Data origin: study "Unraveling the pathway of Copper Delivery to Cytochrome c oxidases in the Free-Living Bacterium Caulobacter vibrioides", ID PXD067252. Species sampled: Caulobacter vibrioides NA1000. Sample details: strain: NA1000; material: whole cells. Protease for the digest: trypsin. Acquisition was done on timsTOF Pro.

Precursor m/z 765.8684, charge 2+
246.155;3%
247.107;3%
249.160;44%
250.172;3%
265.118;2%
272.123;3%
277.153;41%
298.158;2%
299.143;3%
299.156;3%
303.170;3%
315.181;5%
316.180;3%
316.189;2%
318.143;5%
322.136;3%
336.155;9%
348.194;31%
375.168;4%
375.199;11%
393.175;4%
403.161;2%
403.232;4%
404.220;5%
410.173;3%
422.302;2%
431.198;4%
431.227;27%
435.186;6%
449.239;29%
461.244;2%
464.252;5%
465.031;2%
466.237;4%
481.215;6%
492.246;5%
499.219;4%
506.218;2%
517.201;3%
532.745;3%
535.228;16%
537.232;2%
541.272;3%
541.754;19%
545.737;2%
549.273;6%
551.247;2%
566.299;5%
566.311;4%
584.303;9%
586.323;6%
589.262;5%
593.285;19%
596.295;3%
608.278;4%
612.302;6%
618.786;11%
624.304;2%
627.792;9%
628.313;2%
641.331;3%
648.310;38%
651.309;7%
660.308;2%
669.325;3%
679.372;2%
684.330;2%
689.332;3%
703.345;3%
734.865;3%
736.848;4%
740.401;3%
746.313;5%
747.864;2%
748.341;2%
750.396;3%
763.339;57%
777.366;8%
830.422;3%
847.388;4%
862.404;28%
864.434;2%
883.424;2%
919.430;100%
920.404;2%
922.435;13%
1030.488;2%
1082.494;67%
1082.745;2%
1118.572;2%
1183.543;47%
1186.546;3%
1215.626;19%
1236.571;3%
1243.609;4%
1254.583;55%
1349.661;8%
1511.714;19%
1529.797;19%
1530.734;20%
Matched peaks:
- 246.155: y2 +AR
- 375.199: y3 +E
- 535.228: y4 +C(cam)
- 648.310: y5 +L
- 763.339: y6 +D
- 862.404: y7 +V
- 919.430: y8 +G
- 1082.494: y9 +Y
- 541.754: y9²⁺
- 1183.543: y10 +T
- 1254.583: y11 +A
- 627.792: y11²⁺
- 684.330: y12²⁺ +L
- 277.153: b2 +YL
- 348.194: b3 +A
- 449.239: b4 +T
- 612.302: b5 +Y
- 669.325: b6 +G
- 883.424: b8 +VD
- 746.313: y6-NH3
- 532.745: y9-H2O²⁺
- 1236.571: y11-H2O
- 618.786: y11-H2O²⁺
- 1349.661: y12-H2O
- 431.227: b4-H2O
- 651.309: b6-H2O
- 249.160: a2
- 641.331: a6
- 1530.734: precursor
- 247.107: int. TY-H2O
- 265.118: int. TY
- 272.123: int. GVD
- 318.143: int. ATY-H2O
- 336.155: int. ATY
- 393.175: int. ATYG
- 435.186: int. YGVD
Call: YLATYGVDLC(cam)EAR (0.99)
Formula: C67H103N17O22S | Residues whose order the peaks leave open: A12-R13